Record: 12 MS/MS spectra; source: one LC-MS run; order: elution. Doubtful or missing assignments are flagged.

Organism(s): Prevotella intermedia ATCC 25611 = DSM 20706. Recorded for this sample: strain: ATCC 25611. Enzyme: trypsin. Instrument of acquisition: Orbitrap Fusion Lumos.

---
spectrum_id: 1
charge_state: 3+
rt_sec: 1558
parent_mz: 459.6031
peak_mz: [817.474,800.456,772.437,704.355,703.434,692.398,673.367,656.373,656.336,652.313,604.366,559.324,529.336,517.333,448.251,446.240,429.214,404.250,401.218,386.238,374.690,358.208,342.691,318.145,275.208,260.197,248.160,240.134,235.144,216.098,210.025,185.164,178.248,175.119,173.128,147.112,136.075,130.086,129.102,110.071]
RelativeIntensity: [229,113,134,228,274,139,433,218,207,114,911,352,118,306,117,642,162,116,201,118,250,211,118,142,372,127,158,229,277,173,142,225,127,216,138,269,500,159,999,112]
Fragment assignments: 129.10 y1-H2O, 604.37 y5, 446.24 b4, 136.08 immonium Y, 673.37 b6, 275.21 y2, 559.32 b5, 517.33 y4, 703.43 y6, 147.11 y1, 817.47 y7, 656.34 b6-NH3, 429.21 b4-NH3, 130.09 y1-NH3, 318.15 int(GPY), 772.44 b7, 386.24 y3-H2O, 404.25 y3, 800.46 y7-NH3
Potential peptides: {"KGPYINVSLEKK via the M+1 peak": "99%"}
PTMs: none; Calculated monoisotopic mass: 1374.7871 Da; From protein: Small ribosomal subunit protein uS19 (rpsS, A0A0S3UJC7); Protein positions: 7-18; Stretches of unproven order: K1-Y4

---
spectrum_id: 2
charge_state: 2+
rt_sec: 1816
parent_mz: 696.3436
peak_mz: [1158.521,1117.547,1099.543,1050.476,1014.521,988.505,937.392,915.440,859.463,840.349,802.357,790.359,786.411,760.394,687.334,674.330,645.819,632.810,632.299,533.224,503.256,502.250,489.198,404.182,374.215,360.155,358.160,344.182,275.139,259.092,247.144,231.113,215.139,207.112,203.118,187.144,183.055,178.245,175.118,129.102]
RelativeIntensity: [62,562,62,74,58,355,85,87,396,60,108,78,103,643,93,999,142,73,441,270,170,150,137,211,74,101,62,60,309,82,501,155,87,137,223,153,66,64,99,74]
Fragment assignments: 760.39 b6, 1117.55 y9, 247.14 a2, 859.46 y7, 988.51 y8, 275.14 b2, 533.22 b4, 404.18 b3, 503.26 y4, 175.12 y1, 687.33 p-H2O 2+, 259.09 int(EE), 374.22 y3, 632.81 y10 2+, 1099.54 y9-H2O, 358.16 int(EEV)
Potential peptides: {"(+26.02)-TFEEVKEEQAR": "70%"}

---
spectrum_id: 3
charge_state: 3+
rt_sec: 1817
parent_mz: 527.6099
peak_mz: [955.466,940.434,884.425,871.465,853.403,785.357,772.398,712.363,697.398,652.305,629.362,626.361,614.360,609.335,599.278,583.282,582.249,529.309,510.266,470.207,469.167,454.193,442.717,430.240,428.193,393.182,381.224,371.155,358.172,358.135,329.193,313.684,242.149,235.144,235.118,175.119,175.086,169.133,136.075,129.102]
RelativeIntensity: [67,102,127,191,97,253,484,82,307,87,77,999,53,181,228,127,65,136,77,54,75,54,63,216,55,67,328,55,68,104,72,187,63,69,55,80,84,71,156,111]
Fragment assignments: 626.36 y6, 697.40 y7, 785.36 b8, 430.24 y4, 313.68 y6 2+, 609.34 y6-NH3, 529.31 y5, 884.43 b9, 583.28 b7, 175.12 y1, 329.19 y3, 358.17 b4, 955.47 b10, 393.18 b8 2+, 442.72 b9 2+, 428.19 int(PAGW(+15.99))
Potential peptides: {"GKGDPAGW(+15.99)VAPVTPGR": "55%", "GKGDP(+15.99)AGWVAPVTPGR": "15%"}
The peaks do not settle the modification site.

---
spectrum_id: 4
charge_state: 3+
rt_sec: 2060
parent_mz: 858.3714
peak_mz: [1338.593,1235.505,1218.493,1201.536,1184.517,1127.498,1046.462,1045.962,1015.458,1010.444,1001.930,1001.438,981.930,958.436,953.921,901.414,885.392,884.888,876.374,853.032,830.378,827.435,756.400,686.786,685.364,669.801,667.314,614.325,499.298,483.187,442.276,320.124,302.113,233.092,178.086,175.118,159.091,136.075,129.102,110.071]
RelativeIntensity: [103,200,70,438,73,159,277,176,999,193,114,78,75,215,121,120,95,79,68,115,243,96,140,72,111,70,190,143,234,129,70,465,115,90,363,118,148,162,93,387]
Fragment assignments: 1015.46 y11, 320.12 b2, 1201.54 y12, 110.07 immonium H, 178.09 a1, 1046.46 y22 2+ isotope, 830.38 y8, 958.44 y10, 1235.51 b12, 1010.44 y21 2+, 667.31 y7, 1045.96 y22 2+, 136.08 immonium Y, 1127.50 y23 2+, 159.09 immonium W, 483.19 b3, 901.41 y9, 175.12 y1, 302.11 b2-H2O, 1338.59 y13, 885.39 y18 2+ isotope, 884.89 y18 2+, 1001.44 y21-H2O 2+, 981.93 y20 2+, 1184.52 y24 2+, 686.79 b13 2+, 669.80 y13 2+, 876.37 y18-NH3 2+
Potential peptides: {"(+42.01)-YNYAGGHSGTANHWGGAYGGSFGSR": "85%"}
PTMs: acetylation on the N-terminus; Calculated monoisotopic mass: 2572.0904 Da; Stretches of unproven order: G6-H7, S8-N12, G19-S24

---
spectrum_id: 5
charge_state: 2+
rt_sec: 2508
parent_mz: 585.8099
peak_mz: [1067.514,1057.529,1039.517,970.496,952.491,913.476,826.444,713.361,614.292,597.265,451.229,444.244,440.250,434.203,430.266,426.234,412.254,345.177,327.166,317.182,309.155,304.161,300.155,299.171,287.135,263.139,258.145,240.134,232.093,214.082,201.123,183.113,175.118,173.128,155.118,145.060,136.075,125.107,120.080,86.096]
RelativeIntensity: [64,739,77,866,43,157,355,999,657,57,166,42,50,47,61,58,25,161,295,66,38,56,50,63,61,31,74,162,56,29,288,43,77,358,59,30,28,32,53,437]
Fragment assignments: no ion series assigned
Potential peptides: no confident match

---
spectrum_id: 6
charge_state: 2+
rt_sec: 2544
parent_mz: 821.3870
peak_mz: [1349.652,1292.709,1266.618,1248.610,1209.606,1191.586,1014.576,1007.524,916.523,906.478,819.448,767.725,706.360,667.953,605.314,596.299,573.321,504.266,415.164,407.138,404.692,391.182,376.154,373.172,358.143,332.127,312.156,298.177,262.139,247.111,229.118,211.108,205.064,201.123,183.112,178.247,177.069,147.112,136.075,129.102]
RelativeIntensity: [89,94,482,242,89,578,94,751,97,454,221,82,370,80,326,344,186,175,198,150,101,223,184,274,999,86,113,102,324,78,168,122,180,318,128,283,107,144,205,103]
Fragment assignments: 906.48 y8, 706.36 y6, 605.31 y5, 262.14 y2, 201.12 a2, 373.17 y3-H2O, 391.18 y3, 819.45 y7, 504.27 y4, 229.12 b2, 147.11 y1, 211.11 b2-H2O, 129.10 y1-H2O
Potential peptides: {"EVMGWMSLTTLEDK via the M+2 peak": "90%"}
PTMs: none; Calculated monoisotopic mass: 1638.7633 Da; From protein: Peptidase M6 (CTM53_08395, A0AAJ3RUP8); Protein positions: 380-393; Stretches of unproven order: E1-V2, M3-M6

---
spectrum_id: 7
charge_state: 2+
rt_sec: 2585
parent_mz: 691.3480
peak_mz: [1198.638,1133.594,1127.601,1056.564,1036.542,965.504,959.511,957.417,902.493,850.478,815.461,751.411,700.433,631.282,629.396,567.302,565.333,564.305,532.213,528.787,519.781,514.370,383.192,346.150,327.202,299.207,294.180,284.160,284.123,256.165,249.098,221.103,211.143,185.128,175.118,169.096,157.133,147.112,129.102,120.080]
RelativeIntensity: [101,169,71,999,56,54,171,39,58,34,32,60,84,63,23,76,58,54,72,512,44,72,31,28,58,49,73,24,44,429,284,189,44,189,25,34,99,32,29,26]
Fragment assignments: 249.10 b2, 221.10 a2, 1133.59 y10, 567.30 y10 2+, 294.18 y2, 532.21 b5, 631.28 b6, 751.41 y6, 565.33 y5, 1036.54 y9, 965.50 y8, 284.12 int(PAD), 957.42 b9-H2O, 850.48 y7, 147.11 y1, 383.19 int(PADV), 129.10 y1-H2O, 346.15 b3, 120.08 immonium F
Potential peptides: {"(-18.01)-EHPADVWGTIFK": "65%"}

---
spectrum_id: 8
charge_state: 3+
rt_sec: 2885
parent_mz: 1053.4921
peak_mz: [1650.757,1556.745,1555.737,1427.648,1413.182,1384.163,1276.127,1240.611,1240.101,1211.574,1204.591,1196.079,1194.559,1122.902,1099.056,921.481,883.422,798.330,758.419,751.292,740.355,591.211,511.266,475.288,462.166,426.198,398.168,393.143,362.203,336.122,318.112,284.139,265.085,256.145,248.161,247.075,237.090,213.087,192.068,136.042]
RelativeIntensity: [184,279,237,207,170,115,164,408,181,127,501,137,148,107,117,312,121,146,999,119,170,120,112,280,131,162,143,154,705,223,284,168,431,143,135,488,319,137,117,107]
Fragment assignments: 758.42 y6, 362.20 y3, 1204.59 y20 2+, 247.08 b2-H2O, 265.09 b2, 1240.61 y21 2+ isotope, 237.09 a2, 921.48 y7, 318.11 b3-H2O, 475.29 y4, 1556.75 y12 isotope, 1555.74 y12, 336.12 b3, 1427.65 y11, 1240.10 y21 2+, 284.14 int(PW), 426.20 int(PDVN), 393.14 b4, 256.15 int(PW-CO), 213.09 int(PD), 1196.08 y20-NH3 2+, 248.16 y2, 462.17 b5-H2O, 591.21 b6-H2O, 751.29 b8, 511.27 int(PWIN), 136.04 a1
Potential peptides: {"M(+31.99)TAGSEAAPDVNNSLIKDDFEYPWINTK": "35%"}

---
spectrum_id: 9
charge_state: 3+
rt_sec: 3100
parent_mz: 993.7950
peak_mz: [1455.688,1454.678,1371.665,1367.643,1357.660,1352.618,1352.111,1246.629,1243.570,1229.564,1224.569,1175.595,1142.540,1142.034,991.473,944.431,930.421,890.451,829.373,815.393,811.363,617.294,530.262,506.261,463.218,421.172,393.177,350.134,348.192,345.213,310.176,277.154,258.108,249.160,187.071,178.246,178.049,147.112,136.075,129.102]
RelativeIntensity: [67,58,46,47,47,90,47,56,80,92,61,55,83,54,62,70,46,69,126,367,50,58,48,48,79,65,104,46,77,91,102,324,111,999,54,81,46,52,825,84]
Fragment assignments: 249.16 a2, 136.08 immonium Y, 815.39 y7, 277.15 b2, 258.11 int(D(+14.02)Q), 393.18 int(SGFT), 310.18 y2, 1229.56 y11, 1352.62 y24 2+ isotope, 129.10 y1-H2O, 1142.54 y20 2+ isotope, 463.22 b4, 348.19 b3, 421.17 int(YD(+14.02)Q), 617.29 y5, 187.07 int(AD), 1142.03 y20 2+, 147.11 y1, 530.26 y4, 1352.11 y24 2+, 1357.66 y12, 930.42 y8, 350.13 int(DAY)
Potential peptides: {"YIADAYSGFTYD(+14.02)QLKDALDPTSGYYK": "30%"}

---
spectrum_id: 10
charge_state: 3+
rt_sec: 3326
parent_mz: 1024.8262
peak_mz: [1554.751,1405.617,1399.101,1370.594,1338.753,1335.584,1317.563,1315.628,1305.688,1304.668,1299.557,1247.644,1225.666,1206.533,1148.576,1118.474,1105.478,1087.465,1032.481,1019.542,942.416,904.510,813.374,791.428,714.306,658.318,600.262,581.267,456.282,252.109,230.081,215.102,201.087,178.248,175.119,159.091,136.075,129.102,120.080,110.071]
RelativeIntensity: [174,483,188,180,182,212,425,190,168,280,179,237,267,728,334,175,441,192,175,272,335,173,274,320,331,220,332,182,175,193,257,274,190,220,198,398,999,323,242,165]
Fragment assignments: 136.08 immonium Y, 1206.53 y10, 1405.62 y12, 1105.48 y9, 1317.56 y11-NH3, 942.42 y8, 1148.58 b10, 600.26 y5, 714.31 y6, 791.43 b7, 1304.67 b12, 813.37 y7, 215.10 b2, 1019.54 b9, 1247.64 b11, 252.11 int(NH), 1087.47 y9-H2O, 201.09 y2-H2O, 456.28 b4, 1554.75 b14, 904.51 b8, 110.07 immonium H
Potential peptides: {"VDKLTYALDEVGYSIAQTYEVNHTE(+14.02)EA": "80%", "VDKLTYALDEVGYSIAQTYEVNHTEE(+14.02)A": "5%"}
The peaks do not settle the modification site.

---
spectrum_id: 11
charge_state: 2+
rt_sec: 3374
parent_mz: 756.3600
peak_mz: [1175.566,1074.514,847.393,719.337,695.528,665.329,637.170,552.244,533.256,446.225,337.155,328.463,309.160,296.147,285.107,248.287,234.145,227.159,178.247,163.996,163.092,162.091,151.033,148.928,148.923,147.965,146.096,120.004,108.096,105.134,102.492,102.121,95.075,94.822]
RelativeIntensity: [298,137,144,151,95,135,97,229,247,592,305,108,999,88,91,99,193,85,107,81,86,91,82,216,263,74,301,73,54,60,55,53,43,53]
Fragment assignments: 309.16 a2, 446.23 y4, 337.16 b2, 1175.57 y10, 533.26 y5, 552.24 b4, 234.15 y2, 719.34 y6, 847.39 y7, 1074.51 y9, 665.33 b5, 162.09 a1
Potential peptides: {"(+26.02)-YFTNIQWSPDSK": "85%"}
PTMs: an acetaldehyde adduct on the N-terminus; Calculated monoisotopic mass: 1510.7092 Da; Stretches of unproven order: Y1-F2, P9-D10, S11-K12

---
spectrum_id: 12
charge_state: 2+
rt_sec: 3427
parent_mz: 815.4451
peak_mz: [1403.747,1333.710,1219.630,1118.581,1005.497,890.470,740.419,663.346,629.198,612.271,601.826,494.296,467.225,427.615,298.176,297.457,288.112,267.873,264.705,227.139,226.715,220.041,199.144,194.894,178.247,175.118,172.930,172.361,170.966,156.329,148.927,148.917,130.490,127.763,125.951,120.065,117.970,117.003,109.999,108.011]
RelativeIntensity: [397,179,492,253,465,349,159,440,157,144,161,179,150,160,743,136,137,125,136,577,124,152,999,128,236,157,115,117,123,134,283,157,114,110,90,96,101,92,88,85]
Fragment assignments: 199.14 a2, 298.18 b3, 227.14 b2, 1219.63 y10, 1005.50 y8, 663.35 y5, 1403.75 y12, 890.47 y7, 1118.58 y9, 494.30 b5-H2O, 740.42 b7, 175.12 y1, 467.23 y3
Potential peptides: {"(+26.02)-SIALTLDNLPVYER": "60%"}